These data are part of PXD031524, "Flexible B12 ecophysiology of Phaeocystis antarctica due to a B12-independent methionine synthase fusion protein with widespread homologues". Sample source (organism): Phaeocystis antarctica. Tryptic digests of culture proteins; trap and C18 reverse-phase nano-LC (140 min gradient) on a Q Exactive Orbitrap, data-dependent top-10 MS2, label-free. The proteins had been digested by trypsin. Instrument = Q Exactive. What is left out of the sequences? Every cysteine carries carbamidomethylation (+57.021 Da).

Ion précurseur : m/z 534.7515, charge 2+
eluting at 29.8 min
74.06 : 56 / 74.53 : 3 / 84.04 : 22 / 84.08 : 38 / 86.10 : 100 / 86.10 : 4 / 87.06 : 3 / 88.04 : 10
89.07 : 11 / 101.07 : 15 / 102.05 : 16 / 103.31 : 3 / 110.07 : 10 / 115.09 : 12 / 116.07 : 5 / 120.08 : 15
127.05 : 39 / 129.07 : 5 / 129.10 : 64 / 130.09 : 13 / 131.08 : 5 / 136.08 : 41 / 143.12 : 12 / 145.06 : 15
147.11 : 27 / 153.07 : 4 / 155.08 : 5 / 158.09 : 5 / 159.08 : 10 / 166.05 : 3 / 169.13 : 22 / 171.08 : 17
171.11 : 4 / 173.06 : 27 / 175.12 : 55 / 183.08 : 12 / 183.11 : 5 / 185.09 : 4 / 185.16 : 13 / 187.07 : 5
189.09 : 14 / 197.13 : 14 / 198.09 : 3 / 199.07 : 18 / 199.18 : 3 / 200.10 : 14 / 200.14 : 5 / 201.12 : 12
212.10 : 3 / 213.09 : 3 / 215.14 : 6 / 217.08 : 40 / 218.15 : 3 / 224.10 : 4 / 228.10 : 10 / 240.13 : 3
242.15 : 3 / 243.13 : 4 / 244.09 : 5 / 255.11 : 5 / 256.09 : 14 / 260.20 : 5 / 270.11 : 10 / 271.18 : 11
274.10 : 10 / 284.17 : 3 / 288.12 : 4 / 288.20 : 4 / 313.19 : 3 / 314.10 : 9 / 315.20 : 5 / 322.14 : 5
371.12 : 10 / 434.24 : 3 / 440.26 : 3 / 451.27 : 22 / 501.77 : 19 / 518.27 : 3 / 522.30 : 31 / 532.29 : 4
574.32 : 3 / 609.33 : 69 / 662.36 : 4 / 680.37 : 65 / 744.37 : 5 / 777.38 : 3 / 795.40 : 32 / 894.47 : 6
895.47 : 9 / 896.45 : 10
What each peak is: imm. T at 74.06 | imm. L/I at 86.10 | imm. D at 88.04 | int(AS-CO) at 131.08 | imm. Y at 136.08 | a2 at 145.06 | y1-NH3 at 158.09 | int(AS) at 159.08 | b2 at 173.06 | y1 at 175.12 | int(DA) at 187.07 | int(DT-CO) at 189.09 | int(DT-H2O) at 199.07 | int(DT) at 217.08 | b3-H2O at 256.09 | int(TDA-H2O) at 270.11 | y2-NH3 at 271.18 | b3 at 274.10 | int(TDA) at 288.12 | y2 at 288.20 | int(SAY) at 322.14 | b4-H2O at 371.12 | y3-NH3 at 434.24 | y3 at 451.27 | y4 at 522.30 | y5 at 609.33 | y6-H2O at 662.36 | y6 at 680.37 | y7-H2O at 777.38 | y7 at 795.40 | y8 at 896.45
Call: GDTDASAYIR (confidence 0.99)
Modifications: none
Theoretical neutral mass: 1067.4884 Da
Share of listed intensity explained: 55%
Bond coverage: 8 of 9
From protein: Uncharacterized protein (PANT1444_LOCUS18704, A0A7S0HZU4)
Residues: 290-299
Species: Phaeocystis antarctica
Order not shown by the fragments: G1-D2